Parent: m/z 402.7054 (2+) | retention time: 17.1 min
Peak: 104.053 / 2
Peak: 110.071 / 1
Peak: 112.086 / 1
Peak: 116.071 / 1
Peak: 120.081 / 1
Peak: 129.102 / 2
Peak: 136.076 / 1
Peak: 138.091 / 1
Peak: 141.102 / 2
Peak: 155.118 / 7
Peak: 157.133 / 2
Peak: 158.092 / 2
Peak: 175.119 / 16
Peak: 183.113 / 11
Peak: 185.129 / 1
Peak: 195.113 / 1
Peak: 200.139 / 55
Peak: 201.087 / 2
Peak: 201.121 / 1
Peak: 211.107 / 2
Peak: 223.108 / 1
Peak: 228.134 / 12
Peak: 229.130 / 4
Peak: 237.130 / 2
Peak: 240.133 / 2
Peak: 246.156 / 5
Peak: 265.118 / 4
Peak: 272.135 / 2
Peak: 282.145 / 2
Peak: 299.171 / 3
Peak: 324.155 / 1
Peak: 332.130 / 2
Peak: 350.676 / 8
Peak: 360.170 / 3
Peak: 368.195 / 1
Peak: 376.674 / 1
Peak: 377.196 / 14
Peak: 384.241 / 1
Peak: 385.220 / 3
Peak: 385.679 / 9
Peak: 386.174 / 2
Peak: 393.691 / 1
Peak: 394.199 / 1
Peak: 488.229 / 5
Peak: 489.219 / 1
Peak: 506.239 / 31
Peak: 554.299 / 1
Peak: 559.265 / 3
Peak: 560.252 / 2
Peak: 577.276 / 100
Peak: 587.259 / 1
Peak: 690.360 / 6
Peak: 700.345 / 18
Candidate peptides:
1) NLAEMAR (very strong, 99%)
PTMs: none | Formula: C32H57N11O11S | Monoisotopic mass: 803.3960 Da | Error: +0.3 ppm | Intensity explained: 74% | Taxon: Akkermansia muciniphila | Specificity: one end was not made by the enzyme | Order not fixed by the main ion series: none
Peak assignments:
Peak: 104.053 / 2 = immonium M
Peak: 110.071 / 1 = n/a
Peak: 112.086 / 1 = immonium R-NH3
Peak: 116.071 / 1 = n/a
Peak: 120.081 / 1 = n/a
Peak: 129.102 / 2 = n/a
Peak: 136.076 / 1 = n/a
Peak: 138.091 / 1 = n/a
Peak: 141.102 / 2 = n/a
Peak: 155.118 / 7 = n/a
Peak: 157.133 / 2 = internal-LA-CO
Peak: 158.092 / 2 = y1-NH3
Peak: 175.119 / 16 = y1
Peak: 183.113 / 11 = n/a
Peak: 185.129 / 1 = internal-LA
Peak: 195.113 / 1 = n/a
Peak: 200.139 / 55 = a2
Peak: 201.087 / 2 = internal-AE
Peak: 201.121 / 1 = n/a
Peak: 211.107 / 2 = b2-NH3
Peak: 223.108 / 1 = n/a
Peak: 228.134 / 12 = b2
Peak: 229.130 / 4 = y2-NH3
Peak: 237.130 / 2 = n/a
Peak: 240.133 / 2 = n/a
Peak: 246.156 / 5 = y2
Peak: 265.118 / 4 = n/a
Peak: 272.135 / 2 = n/a
Peak: 282.145 / 2 = b3-NH3
Peak: 299.171 / 3 = b3
Peak: 324.155 / 1 = n/a
Peak: 332.130 / 2 = internal-AEM
Peak: 350.676 / 8 = n/a
Peak: 360.170 / 3 = y3-NH3
Peak: 368.195 / 1 = n/a
Peak: 376.674 / 1 = n/a
Peak: 377.196 / 14 = y3
Peak: 384.241 / 1 = n/a
Peak: 385.220 / 3 = n/a
Peak: 385.679 / 9 = n/a
Peak: 386.174 / 2 = n/a
Peak: 393.691 / 1 = n/a
Peak: 394.199 / 1 = n/a
Peak: 488.229 / 5 = y4-H2O
Peak: 489.219 / 1 = n/a
Peak: 506.239 / 31 = y4
Peak: 554.299 / 1 = n/a
Peak: 559.265 / 3 = n/a
Peak: 560.252 / 2 = y5-NH3
Peak: 577.276 / 100 = y5
Peak: 587.259 / 1 = n/a
Peak: 690.360 / 6 = y6
Peak: 700.345 / 18 = n/a

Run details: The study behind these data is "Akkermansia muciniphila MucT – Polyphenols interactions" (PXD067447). Sample: Akkermansia muciniphila ATCC BAA-835. The digestion used trypsin. Instrument = Orbitrap Exploris 480; fragmentation = HCD.